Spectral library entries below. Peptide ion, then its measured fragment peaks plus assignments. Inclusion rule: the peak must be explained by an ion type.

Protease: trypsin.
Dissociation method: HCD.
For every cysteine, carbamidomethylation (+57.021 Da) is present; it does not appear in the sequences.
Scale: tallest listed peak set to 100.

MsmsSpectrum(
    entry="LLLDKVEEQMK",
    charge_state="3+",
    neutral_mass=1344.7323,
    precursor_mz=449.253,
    peakList={
    199.1808: (100, "a2"),
    763.3653: (52, "y6"),
    147.1131: (47, "y1"),
    664.2984: (42, "y5"),
    560.2908: (37, "y9++"),
    446.2368: (29, "y7++"),
    1006.4886: (25, "y8"),
    503.7497: (24, "y8++"),
    227.1759: (24, "b2"),
    244.1297: (24, "int(DK)"),
    616.8336: (22, "y10++"),
    891.4567: (15, "y7"),
    278.1536: (12, "y2"),
    456.2832: (12, "int(LDKV)"),
    201.1238: (12, "int(LD-CO)"),
    535.2546: (11, "y4"),
    229.1184: (11, "int(LD)"),
    437.7223: (10, "y7-NH3++"),
    388.2039: (7, "y3-H2O"),
    357.2150: (6, "int(LDK)"),
    406.2161: (6, "y3"),
    551.7882: (5, "y9-H2O++ isotope"),
    551.2850: (4, "y9-H2O++"),
    486.2218: (4, "int(VEEQ)"),
    646.2934: (4, "y5-H2O")
}
)
Confidence: confident

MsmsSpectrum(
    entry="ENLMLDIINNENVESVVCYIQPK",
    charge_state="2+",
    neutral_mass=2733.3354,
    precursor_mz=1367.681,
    peakList={
    357.1763: (100, "b3"),
    244.1660: (67, "y2"),
    244.0928: (60, "b2"),
    716.3362: (43, "b6"),
    808.3979: (41, "y6"),
    1222.6174: (34, "y10"),
    1792.8373: (32, "y15"),
    339.1671: (31, "b3-H2O"),
    355.1987: (29, "y3-NH3"),
    829.4090: (27, "b7"),
    354.2144: (26, "y3-H2O"),
    1905.9453: (25, "y16"),
    1093.5665: (24, "y9"),
    1435.7412: (24, "y12"),
    470.2032: (23, "b4-H2O"),
    372.2252: (22, "y3"),
    583.2964: (22, "b5-H2O"),
    488.2188: (21, "b4"),
    907.4771: (21, "y7"),
    648.3736: (21, "y5"),
    1776.8325: (19, "y15-NH3 isotope"),
    812.3810: (18, "b7-NH3"),
    698.3141: (17, "b6-H2O"),
    360.1595: (16, "int(MLD)"),
    1775.8213: (16, "y15-NH3"),
    485.3088: (14, "y4"),
    473.2476: (13, "int(LMLD)"),
    1321.6954: (13, "y11"),
    340.1528: (11, "b3-NH3")
}
)
Confidence: confident

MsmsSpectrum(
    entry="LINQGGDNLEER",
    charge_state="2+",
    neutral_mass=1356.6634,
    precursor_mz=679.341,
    peakList={
    889.4014: (100, "y8"),
    199.1811: (78, "a2"),
    1131.4993: (55, "y10"),
    832.3800: (22, "y7"),
    287.0987: (21, "int(GDN)"),
    227.1761: (20, "b2"),
    304.1630: (20, "y2"),
    1000.4355: (18, "y9-NH3"),
    660.3422: (18, "y5"),
    243.1100: (17, "int(NQ)"),
    1017.4647: (17, "y9"),
    1114.4705: (16, "y10-NH3"),
    341.2197: (14, "b3"),
    433.2038: (11, "y3"),
    175.1190: (10, "y1"),
    775.3550: (9, "y6"),
    999.4335: (7, "y9-H2O")
}
)
Confidence: confident